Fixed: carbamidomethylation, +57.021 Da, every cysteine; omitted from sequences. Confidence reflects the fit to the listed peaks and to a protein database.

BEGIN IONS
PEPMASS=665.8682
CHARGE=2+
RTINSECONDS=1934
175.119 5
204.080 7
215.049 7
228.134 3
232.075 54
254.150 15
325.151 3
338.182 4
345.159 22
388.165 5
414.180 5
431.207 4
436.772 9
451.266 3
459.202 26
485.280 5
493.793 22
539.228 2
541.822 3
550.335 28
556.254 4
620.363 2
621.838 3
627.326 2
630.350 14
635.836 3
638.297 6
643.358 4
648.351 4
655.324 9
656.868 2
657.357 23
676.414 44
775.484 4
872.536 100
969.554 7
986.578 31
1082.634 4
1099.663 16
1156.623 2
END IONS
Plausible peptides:
  ACLNPVPKLYR: 0.99
PTMs: only the fixed ones
Theoretical neutral mass: 1329.7227 Da
Explained intensity: 92%
Bond coverage: 9 of 10
Measured neutral mass: 1329.722 Da
Peak assignments: 175.119 = y1, 204.080 = a2, 228.134 = internal-LN, 232.075 = b2, 338.182 = y2, 345.159 = b3, 388.165 = internal-CLN, 431.207 = a4, 436.772 = y7^2, 451.266 = y3, 459.202 = b4, 485.280 = y8-NH3^2, 493.793 = y8^2, 539.228 = b5-NH3, 541.822 = y9-NH3^2, 550.335 = y9^2, 556.254 = b5, 621.838 = y10-NH3^2, 627.326 = a6, 630.350 = y10^2, 638.297 = b6-NH3, 655.324 = b6, 656.868 = precursor-H2O^2, 657.357 = precursor-NH3^2, 676.414 = y5, 775.484 = y6, 872.536 = y7, 969.554 = y8-NH3, 986.578 = y8, 1082.634 = y9-NH3, 1099.663 = y9, 1156.623 = b10

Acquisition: The sample: run type: standard. The data were collected using HCD fragmentation. The sample consists of synthetic peptides.